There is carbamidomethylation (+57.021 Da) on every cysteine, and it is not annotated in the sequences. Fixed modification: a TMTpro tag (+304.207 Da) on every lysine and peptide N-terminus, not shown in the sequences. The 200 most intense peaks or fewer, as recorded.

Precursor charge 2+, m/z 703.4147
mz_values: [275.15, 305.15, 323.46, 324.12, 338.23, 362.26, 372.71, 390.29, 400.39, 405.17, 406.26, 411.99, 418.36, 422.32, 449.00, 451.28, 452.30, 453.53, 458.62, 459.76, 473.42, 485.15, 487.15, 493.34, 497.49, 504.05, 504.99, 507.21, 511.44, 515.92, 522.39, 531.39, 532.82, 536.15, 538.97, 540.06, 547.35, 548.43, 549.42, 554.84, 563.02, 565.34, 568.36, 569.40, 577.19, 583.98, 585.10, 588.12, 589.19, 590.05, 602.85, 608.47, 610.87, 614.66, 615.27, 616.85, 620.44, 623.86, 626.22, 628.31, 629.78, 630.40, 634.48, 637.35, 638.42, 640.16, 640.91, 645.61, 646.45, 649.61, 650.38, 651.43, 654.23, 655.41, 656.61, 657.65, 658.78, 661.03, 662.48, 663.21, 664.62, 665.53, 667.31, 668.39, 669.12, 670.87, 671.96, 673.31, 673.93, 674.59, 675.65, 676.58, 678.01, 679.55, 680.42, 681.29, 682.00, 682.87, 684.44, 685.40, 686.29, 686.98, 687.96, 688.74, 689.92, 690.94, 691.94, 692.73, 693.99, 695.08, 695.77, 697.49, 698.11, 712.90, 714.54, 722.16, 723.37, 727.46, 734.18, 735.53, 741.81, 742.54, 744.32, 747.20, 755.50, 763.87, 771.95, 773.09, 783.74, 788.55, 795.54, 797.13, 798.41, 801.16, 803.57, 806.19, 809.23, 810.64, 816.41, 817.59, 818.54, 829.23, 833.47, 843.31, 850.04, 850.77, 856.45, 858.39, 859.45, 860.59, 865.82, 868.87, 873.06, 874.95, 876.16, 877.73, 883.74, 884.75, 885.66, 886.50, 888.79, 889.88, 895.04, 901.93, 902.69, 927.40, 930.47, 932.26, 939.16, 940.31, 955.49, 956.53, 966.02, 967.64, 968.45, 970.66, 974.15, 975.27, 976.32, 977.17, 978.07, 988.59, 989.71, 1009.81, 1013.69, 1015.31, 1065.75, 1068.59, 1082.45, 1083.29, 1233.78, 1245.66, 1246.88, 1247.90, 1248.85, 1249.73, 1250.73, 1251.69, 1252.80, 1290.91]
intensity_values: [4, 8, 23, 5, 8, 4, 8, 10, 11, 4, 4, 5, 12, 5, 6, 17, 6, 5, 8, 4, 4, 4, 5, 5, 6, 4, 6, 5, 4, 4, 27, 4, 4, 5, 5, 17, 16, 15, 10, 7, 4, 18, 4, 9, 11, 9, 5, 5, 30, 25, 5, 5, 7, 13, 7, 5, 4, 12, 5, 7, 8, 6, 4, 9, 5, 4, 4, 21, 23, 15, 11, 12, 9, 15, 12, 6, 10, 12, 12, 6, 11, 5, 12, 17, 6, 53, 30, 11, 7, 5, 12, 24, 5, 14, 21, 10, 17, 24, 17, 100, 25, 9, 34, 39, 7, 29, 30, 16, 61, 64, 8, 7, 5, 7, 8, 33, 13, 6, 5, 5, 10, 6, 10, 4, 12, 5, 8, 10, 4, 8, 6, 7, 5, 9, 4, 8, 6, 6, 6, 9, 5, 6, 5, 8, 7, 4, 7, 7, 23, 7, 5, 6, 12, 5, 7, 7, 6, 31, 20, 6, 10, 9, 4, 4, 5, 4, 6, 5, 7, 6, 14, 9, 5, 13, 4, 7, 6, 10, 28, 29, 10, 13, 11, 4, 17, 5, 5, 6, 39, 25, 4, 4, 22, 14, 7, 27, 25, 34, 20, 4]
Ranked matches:
- LEHAEAK [very high]
Mods: only the fixed ones; Matched intensity: 12%; Bonds covered: 6 of 6; Source protein: Golgin subfamily A member 4 (GOLGA4, Q13439); Position in protein: 1780-1786; Taxon: Homo sapiens; Measured neutral mass: 1404.815 Da; Order taken from the database: none
Fragment annotation: 451.28 (y1), 522.39 (y2), 651.43 (y3), 722.16 (y4), 859.45 (y5), 988.59 (y6), 418.36 (b1), 547.35 (b2), 684.44 (b3), 755.50 (b4), 955.49 (b6), 390.29 (a1), 693.99 (parent-18^2), 452.30 (y1 isotope), 860.59 (y5 isotope), 956.53 (b6 isotope)

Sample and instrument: The sample comes from Homo sapiens. Sample details: strain: HEK293A; material: cells; extract: streptavidin pulldown of biotinylated proteins; multiplexed conditions: Galphaq(Q209L)-TurboID, Galphaq(wild type)-TurboID, TurboID-CaaX control. Digestion enzyme: trypsin. The instrument was Orbitrap Fusion, and the fragmentation method was CID. The fragment scans are low resolution (about ±0.5 m/z).